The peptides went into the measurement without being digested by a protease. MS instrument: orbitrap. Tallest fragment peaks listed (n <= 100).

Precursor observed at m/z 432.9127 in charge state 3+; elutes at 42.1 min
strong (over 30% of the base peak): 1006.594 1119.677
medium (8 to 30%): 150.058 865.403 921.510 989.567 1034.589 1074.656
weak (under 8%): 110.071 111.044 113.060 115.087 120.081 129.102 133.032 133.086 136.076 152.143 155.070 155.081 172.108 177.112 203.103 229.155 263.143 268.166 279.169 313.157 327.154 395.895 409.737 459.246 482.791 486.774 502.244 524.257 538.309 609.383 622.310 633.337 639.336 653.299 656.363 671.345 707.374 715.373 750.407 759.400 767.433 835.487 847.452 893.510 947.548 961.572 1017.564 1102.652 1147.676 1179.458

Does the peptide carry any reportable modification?
The answer is no.

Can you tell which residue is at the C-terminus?
Methionine, written M.

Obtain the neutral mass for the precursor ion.
1295.716 Da, obtained as 3 × (m/z − 1.00728).

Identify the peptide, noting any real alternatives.
RRYYKPGLLM
Confidence: 99%
Competing matches: none close

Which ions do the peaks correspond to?
1006.594  a8
1119.677  a9
1034.589  b8
921.510  b7
150.058  y1
767.433  b5
1017.564  b8-NH3
639.336  b4
1147.676  b9
893.510  a7
750.407  b5-NH3
136.076  Y immonium
847.452  b6-NH3
263.143  y2
622.310  b4-NH3
459.246  b3-NH3
268.166  internal PGL

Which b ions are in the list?
b4, b5, b7, b8 and b9.

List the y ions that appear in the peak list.
y1 and y2.

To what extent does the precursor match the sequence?
-0.8 ppm, based on a calculated m/z of 432.9130.